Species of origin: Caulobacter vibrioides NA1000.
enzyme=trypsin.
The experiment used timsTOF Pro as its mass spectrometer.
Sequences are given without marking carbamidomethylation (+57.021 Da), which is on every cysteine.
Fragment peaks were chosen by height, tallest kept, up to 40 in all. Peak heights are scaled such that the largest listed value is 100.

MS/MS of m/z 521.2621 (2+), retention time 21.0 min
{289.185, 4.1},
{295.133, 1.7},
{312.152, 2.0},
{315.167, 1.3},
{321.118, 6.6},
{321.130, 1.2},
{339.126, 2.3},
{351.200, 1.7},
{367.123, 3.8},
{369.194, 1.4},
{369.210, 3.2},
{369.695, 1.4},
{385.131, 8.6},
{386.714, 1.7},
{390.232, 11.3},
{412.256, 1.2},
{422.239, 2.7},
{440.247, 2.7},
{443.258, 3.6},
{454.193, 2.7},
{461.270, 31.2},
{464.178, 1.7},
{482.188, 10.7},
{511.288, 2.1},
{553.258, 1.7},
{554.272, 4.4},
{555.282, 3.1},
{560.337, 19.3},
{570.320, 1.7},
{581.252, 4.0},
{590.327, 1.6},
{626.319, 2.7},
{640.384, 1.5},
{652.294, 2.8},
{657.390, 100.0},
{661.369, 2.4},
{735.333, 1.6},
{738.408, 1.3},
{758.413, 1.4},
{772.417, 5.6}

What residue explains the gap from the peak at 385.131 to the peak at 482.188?
The observed gap, 97.057, agrees with the residue mass of proline (P), 97.053.

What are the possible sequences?
[Gln->pyro-Glu]-QASDPVATAAK (near certain, 99%)

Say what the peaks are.
y7: 657.390
y5: 461.270
y6: 560.337
y4: 390.232
b5: 482.188
b4: 385.131
y8: 772.417
y3: 289.185
b6: 581.252
b4-H2O: 367.123
y5-H2O: 443.258
internal PVAT: 369.210
b7: 652.294
internal PVATA: 440.247
a5: 454.193
internal PVATAA: 511.288
internal DPV: 312.152
b5-H2O: 464.178
y8++: 386.714
a6: 553.258
b8-H2O: 735.333
internal ATAA: 315.167

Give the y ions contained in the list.
y3, y4, y5, y6, y7 and y8.